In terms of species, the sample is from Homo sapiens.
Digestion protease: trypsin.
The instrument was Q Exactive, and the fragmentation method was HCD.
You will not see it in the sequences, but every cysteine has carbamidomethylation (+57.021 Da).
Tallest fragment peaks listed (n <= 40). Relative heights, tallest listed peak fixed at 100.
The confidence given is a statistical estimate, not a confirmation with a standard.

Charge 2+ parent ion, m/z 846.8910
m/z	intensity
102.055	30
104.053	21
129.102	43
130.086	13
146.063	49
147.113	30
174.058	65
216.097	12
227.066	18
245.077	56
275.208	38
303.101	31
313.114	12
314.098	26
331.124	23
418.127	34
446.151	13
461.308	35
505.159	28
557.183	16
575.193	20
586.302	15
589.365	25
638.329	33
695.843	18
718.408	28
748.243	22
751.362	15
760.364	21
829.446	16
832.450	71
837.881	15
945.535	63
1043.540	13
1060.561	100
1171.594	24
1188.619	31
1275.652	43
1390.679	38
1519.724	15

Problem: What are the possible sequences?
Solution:
1. [Acetyl]-MEDSQDLNEQSVKK, 99%

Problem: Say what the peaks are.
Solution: 1060.561 = y9; 832.450 = y7; 174.058 = b1; 945.535 = y8; 245.077 = ED internal; 146.063 = a1; 129.102 = y1-H2O; 1275.652 = y11; 1390.679 = y12; 275.208 = y2; 461.308 = y4; 418.127 = b3; 638.329 = y11++; 303.101 = b2; 1188.619 = y10; 102.055 = E immonium; 147.113 = y1; 505.159 = b4; 718.408 = y6; 589.365 = y5; 1171.594 = y10-NH3; 331.124 = DSQ internal; 748.243 = b6; 760.364 = y13++; 104.053 = M immonium; 695.843 = y12++; 227.066 = ED-H2O internal; 1519.724 = y13; 751.362 = y13-H2O++; 837.881 = precursor-H2O++; 586.302 = y10-NH3++; 446.151 = DSQD internal; 130.086 = y1-NH3; 1043.540 = y9-NH3; 313.114 = DSQ-H2O internal; 216.097 = SQ internal

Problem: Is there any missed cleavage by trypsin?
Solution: Total missed: 1 (after K13).